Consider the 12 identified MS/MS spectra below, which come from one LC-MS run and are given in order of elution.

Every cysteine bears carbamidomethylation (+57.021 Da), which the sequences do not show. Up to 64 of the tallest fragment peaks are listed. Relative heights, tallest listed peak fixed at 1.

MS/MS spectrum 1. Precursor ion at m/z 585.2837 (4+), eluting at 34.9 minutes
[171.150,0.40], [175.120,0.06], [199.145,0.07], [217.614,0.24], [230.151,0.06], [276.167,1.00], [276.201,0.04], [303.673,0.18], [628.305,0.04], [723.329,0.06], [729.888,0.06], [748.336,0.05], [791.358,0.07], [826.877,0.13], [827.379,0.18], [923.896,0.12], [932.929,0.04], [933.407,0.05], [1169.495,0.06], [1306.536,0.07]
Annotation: 171.150 = a2; 175.120 = y1; 199.145 = b2; 230.151 = int TK; 276.167 = y2; 748.336 = y6-H2O; 791.358 = y12(2+); 826.877 = y13(2+); 827.379 = y13(2+) iso1; 932.929 = y15-NH3(2+)
Candidates:
1. VVEETKAHYEETRFPMDTR [0.90]
Molecular formula: C101H156N28O34S
Taxon: Streptococcus mutans
Measured neutral mass: 2337.106 Da

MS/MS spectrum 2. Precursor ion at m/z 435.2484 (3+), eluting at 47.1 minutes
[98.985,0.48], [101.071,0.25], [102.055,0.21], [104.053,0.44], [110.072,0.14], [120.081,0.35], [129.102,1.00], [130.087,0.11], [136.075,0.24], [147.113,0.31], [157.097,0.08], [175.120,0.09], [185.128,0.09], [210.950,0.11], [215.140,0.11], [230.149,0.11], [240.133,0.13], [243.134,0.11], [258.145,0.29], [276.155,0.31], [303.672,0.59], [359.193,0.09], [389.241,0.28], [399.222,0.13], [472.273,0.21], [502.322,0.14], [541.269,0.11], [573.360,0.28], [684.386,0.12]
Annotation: 101.071 = Q immonium; 102.055 = E immonium; 104.053 = M immonium; 129.102 = y1-H2O; 130.087 = y1-NH3; 147.113 = y1; 230.149 = b2; 258.145 = y2-H2O; 276.155 = y2; 359.193 = b3; 389.241 = y3; 472.273 = b4; 502.322 = y4; 573.360 = y5; 684.386 = y6-NH3
Candidates:
1. TKELMQALIEK [0.99]
Molecular formula: C57H102N14O18S
Taxon: Streptococcus mutans
Measured neutral mass: 1302.723 Da

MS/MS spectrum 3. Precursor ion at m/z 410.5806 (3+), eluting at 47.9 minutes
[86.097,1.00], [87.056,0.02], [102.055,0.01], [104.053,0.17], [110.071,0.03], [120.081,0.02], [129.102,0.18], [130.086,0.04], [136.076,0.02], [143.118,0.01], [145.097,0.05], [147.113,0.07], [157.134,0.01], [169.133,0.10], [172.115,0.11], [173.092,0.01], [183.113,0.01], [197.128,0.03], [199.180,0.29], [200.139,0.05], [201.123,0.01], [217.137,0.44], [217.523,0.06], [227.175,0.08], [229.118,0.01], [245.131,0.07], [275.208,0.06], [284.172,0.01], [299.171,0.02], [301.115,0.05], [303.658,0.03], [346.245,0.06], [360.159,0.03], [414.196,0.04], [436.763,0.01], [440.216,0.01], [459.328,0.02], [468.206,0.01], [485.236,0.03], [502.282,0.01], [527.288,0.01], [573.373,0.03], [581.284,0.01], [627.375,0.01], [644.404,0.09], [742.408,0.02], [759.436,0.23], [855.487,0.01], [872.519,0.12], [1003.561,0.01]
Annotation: 86.097 = L/I immonium; 87.056 = N immonium; 104.053 = M immonium; 129.102 = y1-H2O; 130.086 = y1-NH3; 147.113 = y1; 199.180 = a2; 200.139 = int AK; 201.123 = int LD-CO; 217.137 = int IM-CO; 227.175 = b2; 229.118 = int LD; 245.131 = int IM; 275.208 = y2; 299.171 = int ANL; 301.115 = int DAN; 346.245 = y3; 360.159 = int MLD; 414.196 = int LDAN; 436.763 = y8(2+); 459.328 = y4; 502.282 = y9(2+); 573.373 = y5; 644.404 = y6; 742.408 = y7-NH3; 759.436 = y7; 855.487 = y8-NH3; 872.519 = y8; 1003.561 = y9
Candidates:
1. IIMLDANLAKK [0.99]
Molecular formula: C55H100N14O15S
Taxon: Streptococcus mutans
Measured neutral mass: 1228.720 Da

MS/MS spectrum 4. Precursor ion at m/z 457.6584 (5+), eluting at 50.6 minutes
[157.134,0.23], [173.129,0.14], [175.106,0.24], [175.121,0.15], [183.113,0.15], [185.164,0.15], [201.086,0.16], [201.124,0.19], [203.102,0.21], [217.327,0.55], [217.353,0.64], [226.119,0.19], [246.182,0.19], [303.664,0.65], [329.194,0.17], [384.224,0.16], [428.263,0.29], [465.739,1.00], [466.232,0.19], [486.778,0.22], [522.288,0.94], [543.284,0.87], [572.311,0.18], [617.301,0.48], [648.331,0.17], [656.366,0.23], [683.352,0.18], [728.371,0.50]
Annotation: 175.106 = a2; 203.102 = b2; 246.182 = y2; 465.739 = b8(2+); 486.778 = y9(2+)
Candidates:
1. TTSIKHFDIVVAAEGNKNIVK [0.90]
Molecular formula: C102H170N28O31
Measured neutral mass: 2283.256 Da

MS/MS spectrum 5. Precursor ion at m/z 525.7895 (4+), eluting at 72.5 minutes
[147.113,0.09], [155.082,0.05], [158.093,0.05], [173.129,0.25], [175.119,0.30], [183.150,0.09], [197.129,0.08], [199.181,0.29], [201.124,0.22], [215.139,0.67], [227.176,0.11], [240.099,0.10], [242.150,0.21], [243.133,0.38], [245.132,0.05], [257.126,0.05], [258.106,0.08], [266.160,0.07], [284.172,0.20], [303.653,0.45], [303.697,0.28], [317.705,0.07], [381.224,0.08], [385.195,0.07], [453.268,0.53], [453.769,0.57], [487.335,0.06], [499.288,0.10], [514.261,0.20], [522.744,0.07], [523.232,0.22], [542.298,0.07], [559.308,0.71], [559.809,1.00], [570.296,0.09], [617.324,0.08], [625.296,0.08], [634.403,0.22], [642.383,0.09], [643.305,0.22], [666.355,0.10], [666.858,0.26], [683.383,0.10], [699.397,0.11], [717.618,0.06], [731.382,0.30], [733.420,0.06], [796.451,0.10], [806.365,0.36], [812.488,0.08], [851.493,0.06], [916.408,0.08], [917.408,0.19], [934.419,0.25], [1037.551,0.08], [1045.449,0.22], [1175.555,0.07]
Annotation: 147.113 = y1; 266.160 = y2-H2O; 284.172 = y2; 499.288 = b4; 514.261 = y4; 522.744 = y8-H2O(2+); 523.232 = y8-NH3(2+); 625.296 = y5-H2O; 643.305 = y5; 699.397 = b6; 806.365 = y6; 812.488 = b7; 916.408 = y7-H2O; 917.408 = y7-NH3; 934.419 = y7; 1045.449 = y8-NH3; 1175.555 = y9
Candidates:
1. LKQEISLLLQQYETEHK [0.99]
Molecular formula: C94H154N24O30
Taxon: Streptococcus mutans
Measured neutral mass: 2099.129 Da

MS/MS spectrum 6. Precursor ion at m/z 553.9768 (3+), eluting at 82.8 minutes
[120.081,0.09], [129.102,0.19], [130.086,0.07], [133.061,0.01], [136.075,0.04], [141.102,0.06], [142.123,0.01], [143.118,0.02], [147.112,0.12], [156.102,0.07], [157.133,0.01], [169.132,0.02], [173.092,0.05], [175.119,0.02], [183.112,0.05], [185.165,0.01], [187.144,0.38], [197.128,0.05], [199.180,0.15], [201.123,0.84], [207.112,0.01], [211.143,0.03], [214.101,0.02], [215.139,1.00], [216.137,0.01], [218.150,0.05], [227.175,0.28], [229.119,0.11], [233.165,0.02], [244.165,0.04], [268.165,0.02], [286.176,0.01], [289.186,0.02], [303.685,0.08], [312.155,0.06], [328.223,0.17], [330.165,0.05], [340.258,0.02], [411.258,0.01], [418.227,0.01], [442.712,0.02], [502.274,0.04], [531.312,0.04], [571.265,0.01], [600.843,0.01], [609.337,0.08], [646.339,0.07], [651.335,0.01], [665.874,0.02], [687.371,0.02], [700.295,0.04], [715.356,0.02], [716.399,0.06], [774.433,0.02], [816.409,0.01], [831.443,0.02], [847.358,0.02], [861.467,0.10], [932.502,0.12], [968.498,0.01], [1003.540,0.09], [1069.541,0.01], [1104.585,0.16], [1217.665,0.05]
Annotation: 129.102 = y1-H2O; 130.086 = y1-NH3; 147.112 = y1; 173.092 = int TA; 187.144 = int IT-CO; 197.128 = int IT-H2O; 199.180 = int LI-CO; 201.123 = a2; 215.139 = int IT; 218.150 = y2; 227.175 = int LI; 229.119 = b2; 268.165 = int ITA-H2O; 286.176 = int ITA; 289.186 = y3; 312.155 = b3-H2O; 328.223 = int ITL; 330.165 = b3; 418.227 = y4; 502.274 = y10(2+); 531.312 = y5; 609.337 = y12(2+); 646.339 = y6; 665.874 = y13(2+); 716.399 = y14(2+); 774.433 = y7; 861.467 = y8; 932.502 = y9; 1003.540 = y10; 1104.585 = y11; 1217.665 = y12
Candidates:
1. DITLITAASKDLEAAK [0.99]
Molecular formula: C72H126N18O26
Taxon: Streptococcus mutans
Measured neutral mass: 1658.909 Da

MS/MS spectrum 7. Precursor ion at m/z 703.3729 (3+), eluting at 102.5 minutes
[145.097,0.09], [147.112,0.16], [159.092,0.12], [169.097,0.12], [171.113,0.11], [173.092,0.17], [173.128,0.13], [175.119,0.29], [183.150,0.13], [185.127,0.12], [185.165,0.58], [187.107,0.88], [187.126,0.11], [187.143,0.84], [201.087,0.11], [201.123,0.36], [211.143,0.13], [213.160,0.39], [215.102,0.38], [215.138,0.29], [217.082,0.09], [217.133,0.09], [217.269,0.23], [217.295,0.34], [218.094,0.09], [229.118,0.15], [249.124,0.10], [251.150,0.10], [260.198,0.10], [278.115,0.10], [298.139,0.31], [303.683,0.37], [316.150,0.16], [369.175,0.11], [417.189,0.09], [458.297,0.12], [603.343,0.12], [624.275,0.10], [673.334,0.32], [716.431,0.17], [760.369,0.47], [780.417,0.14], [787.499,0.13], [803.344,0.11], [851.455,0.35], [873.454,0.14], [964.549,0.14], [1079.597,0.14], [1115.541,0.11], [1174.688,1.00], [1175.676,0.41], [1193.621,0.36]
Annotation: 147.112 = y1; 187.107 = a2; 215.102 = b2; 298.139 = b3-H2O; 303.683 = y5(2+); 316.150 = b3; 369.175 = b4-H2O; 780.417 = y7; 851.455 = y8; 964.549 = y9; 1174.688 = y11
Candidates:
1. DVTATVDTMPLIASSIMSKK [0.90]
Molecular formula: C90H158N22O31S2
Taxon: Streptococcus mutans
Measured neutral mass: 2107.097 Da

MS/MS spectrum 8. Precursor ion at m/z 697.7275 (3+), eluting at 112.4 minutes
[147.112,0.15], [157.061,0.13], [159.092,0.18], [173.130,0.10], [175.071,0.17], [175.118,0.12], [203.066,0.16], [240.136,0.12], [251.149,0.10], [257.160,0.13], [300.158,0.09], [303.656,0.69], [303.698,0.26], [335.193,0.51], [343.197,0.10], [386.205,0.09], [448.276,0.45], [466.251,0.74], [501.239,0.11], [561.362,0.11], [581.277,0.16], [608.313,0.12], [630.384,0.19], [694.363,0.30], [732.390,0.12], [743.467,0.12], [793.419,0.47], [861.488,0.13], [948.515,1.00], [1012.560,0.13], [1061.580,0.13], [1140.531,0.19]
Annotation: 147.112 = y1; 159.092 = y3-H2O(2+); 300.158 = int IAD; 335.193 = y3; 448.276 = y4; 466.251 = y8-NH3(2+); 561.362 = y5; 630.384 = b6; 743.467 = b7; 861.488 = y7; 948.515 = y8; 1012.560 = b10-H2O
Candidates:
1. IKTSTVIADTISNWLISTK [0.99]
Molecular formula: C94H159N23O30
Taxon: Streptococcus mutans
Measured neutral mass: 2090.161 Da

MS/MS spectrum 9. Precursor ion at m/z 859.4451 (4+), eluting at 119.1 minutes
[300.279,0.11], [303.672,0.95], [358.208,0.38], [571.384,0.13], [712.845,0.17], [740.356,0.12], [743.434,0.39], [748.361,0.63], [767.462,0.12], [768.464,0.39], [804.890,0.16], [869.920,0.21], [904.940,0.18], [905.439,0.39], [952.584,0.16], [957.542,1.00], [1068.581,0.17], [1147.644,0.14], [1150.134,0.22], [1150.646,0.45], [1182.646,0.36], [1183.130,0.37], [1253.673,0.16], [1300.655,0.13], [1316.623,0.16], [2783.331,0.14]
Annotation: 571.384 = y5; 712.845 = b13(2+); 743.434 = y7; 748.361 = b14(2+); 804.890 = b15(2+); 904.940 = b17(2+); 905.439 = b17(2+) iso1; 957.542 = y9; 1300.655 = y12
Candidates:
1. HVGPAKVFNSEEEAIEAVLNDDIVDGDVVVVR [0.90]
Molecular formula: C150H240N40O52
Taxon: Streptococcus mutans
Measured neutral mass: 3433.751 Da

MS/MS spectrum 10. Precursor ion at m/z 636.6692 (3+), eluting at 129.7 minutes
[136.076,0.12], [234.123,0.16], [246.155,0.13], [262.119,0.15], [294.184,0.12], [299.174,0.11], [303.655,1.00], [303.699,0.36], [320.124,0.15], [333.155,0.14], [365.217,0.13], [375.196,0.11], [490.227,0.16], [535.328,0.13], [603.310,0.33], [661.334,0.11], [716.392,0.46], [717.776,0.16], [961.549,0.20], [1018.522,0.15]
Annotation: 294.184 = y2; 320.124 = b3; 365.217 = y3; 535.328 = y5; 961.549 = y9
Candidates:
1. GDFVSLAEQAVQQGIAFK [0.90]
Molecular formula: C86H134N22O27
Measured neutral mass: 1906.986 Da

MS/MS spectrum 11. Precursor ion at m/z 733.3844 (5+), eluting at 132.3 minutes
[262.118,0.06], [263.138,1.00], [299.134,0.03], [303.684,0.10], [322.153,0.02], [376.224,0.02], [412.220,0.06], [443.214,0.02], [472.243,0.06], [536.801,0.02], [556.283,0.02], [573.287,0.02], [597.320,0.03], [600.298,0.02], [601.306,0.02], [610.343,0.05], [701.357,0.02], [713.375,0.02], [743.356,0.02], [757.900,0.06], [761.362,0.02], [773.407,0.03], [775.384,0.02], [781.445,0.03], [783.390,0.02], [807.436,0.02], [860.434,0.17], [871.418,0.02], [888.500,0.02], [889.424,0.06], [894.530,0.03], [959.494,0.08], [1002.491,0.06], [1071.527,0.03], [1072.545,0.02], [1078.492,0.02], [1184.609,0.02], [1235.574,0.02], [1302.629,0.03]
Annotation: 299.134 = int PSN; 412.220 = int PSNL; 443.214 = int LVDD; 536.801 = y10(2+); 610.343 = y6; 701.357 = y13(2+); 757.900 = y14(2+); 773.407 = y7; 807.436 = y15(2+); 860.434 = y8; 959.494 = y9; 1302.629 = y12
Candidates:
1. VITETGLTTADEMLYPSNLVLVDDLVSYHAVGAR [0.90]
Molecular formula: C162H260N40O54S
Taxon: Streptococcus mutans
Measured neutral mass: 3661.886 Da

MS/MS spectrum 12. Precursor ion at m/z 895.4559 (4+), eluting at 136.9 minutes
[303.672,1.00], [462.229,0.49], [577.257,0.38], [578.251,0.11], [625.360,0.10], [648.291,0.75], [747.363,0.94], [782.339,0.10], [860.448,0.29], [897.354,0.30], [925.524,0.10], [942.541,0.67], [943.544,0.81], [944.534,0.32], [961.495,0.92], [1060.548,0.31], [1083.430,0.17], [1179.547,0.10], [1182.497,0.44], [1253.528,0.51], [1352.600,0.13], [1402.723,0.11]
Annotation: 462.229 = y4; 577.257 = y5; 648.291 = y6; 747.363 = y7; 782.339 = b7; 860.448 = y8; 897.354 = b8; 961.495 = y9; 1060.548 = y10; 1083.430 = b9; 1182.497 = b10; 1253.528 = b11; 1352.600 = b12; 1402.723 = y13
Candidates:
1. IDDDSHVDWVAVNGGIIEIKDNLVTIVADSAER [0.90]
Molecular formula: C155H248N42O55
Taxon: Streptococcus mutans
Measured neutral mass: 3577.794 Da

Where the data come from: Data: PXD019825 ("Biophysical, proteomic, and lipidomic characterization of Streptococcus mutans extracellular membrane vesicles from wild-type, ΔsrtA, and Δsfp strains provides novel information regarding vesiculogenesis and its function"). The sample analysed here came from Streptococcus mutans serotype C. Proteins were proteolysed with trypsin. Acquisition instrument: Q Exactive HF.